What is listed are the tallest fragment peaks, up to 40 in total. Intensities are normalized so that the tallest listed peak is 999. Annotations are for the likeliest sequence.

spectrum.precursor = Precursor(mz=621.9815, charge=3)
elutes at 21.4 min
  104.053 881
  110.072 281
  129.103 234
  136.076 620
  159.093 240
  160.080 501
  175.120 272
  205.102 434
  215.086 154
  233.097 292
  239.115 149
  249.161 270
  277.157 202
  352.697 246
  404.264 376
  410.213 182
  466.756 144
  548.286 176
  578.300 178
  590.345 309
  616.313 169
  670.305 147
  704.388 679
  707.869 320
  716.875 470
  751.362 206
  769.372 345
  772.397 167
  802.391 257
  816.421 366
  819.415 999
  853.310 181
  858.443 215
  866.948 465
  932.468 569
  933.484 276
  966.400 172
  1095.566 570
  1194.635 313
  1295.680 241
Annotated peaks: 175.12: y1 +R | 404.26: y3 +TK | 590.35: y4 +W | 704.39: y5 +N | 352.70: y5++ | 819.42: y6 +D | 410.21: y6++ | 466.76: y7++ +I | 1095.57: y8 +Y | 548.29: y8++ | 1194.64: y9 +V | 1295.68: y10 +T | 716.88: y11++ +H | 816.42: y13++ +AQ | 866.95: y14++ +T | 578.30: y14+++ | 233.10: b2 +MT | 670.31: b6 | 769.37: b7 +V | 802.39: y6-NH3 | 707.87: y11-H2O++ | 772.40: y12-NH3++ | 215.09: b2-H2O | 751.36: b7-H2O | 205.10: a2 | 932.47: precursor++ | 239.12: HT internal | 249.16: YI-CO internal | 277.16: YI internal | 104.05: Imm-M | 110.07: Imm-H | 136.08: Imm-Y | 159.09: Imm-W
Ranking:
1. MTAQHTVYIDNWTKR, 99%
Molecular formula: C82H126N24O24S; Theoretical neutral mass: 1862.9098 Da; Share of listed intensity explained: 87%; Backbone bonds with an ion: 12 of 14; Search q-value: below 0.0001; Source protein: Penicillin-binding protein activator LpoB (C3Y92_18440, A0A4P6HUF1); Location: 26-40; Order not shown by the fragments: A3-Q4, T13-K14

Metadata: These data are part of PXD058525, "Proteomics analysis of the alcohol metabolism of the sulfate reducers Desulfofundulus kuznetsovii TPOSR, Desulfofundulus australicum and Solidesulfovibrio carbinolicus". Sample conditions: material: cells; genotype: wild type; treatment: electron donor: methanol; dose: 20 mM; medium: sulfate basal medium with cobalt and vitamin B12; time: mid-exponential phase. Digestion of the proteins employed trypsin. Fragment spectra were generated by HCD and measured on Orbitrap Exploris 480.